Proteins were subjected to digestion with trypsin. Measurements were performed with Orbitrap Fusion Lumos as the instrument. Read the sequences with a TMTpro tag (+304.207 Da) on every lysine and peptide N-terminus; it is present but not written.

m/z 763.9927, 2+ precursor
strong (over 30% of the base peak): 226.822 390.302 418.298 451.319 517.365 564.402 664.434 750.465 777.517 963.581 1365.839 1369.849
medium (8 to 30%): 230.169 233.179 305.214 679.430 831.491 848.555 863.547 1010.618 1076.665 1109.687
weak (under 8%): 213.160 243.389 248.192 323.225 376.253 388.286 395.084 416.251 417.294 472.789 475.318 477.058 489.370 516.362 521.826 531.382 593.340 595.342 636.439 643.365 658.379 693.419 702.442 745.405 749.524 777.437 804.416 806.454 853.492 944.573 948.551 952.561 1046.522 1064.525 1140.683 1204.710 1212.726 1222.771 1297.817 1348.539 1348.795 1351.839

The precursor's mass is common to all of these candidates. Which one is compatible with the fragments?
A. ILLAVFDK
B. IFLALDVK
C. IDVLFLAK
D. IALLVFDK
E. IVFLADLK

IVFLADLK, candidate E. How many b and y ions match? 5 for A, 4 for B, 4 for C, 4 for D and 14 for E.

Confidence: firm, 99%
Identified fragments: 305.214 whole tag, 390.302 a1, 418.298 b1, 451.319 y1, 489.370 a2, 517.365 b2, 564.402 y2, 636.439 a3, 664.434 b3, 679.430 y3, 749.524 a4, 750.465 y4, 777.517 b4, 848.555 b5, 863.547 y5, 963.581 b6, 1010.618 y6, 1076.665 b7, 1109.687 y7